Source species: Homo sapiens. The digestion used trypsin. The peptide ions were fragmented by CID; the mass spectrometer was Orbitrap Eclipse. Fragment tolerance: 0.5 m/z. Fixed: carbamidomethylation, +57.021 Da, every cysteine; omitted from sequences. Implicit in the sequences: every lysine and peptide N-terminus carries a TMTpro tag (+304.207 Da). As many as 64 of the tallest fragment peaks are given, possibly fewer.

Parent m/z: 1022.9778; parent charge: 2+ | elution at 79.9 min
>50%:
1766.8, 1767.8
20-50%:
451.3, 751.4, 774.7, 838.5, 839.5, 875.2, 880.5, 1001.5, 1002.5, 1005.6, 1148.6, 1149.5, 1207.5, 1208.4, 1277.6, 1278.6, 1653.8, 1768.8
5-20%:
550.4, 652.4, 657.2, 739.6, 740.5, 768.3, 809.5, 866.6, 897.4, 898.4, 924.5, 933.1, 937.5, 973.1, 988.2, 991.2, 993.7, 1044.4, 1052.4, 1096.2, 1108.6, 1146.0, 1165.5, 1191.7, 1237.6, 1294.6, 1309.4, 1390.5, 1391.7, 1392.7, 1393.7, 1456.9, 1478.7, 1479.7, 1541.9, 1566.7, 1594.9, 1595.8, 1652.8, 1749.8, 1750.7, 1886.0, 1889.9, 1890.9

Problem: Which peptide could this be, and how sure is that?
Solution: VGDYVYFENSSSNPY
Confidence in the match: 99%

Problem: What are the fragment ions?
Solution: 768.3 (y7), 838.5 (b5), 839.5 (b5 isotope), 897.4 (y8), 898.4 (y8 isotope), 1001.5 (b6), 1002.5 (b6 isotope), 1044.4 (y9), 1148.6 (b7), 1149.5 (b7 isotope), 1207.5 (y10), 1208.4 (y10 isotope), 1277.6 (b8), 1391.7 (b9), 1392.7 (b9 isotope), 1478.7 (b10), 1479.7 (b10 isotope), 1652.8 (b12), 1749.8 (b13-17), 1750.7 (b13-17 isotope), 1766.8 (b13)

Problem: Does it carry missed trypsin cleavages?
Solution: No, none.

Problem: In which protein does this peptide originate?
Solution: Metastasis-associated protein MTA1 (MTA1, Q13330), residues 8 to 22 (shared; other genes: 2).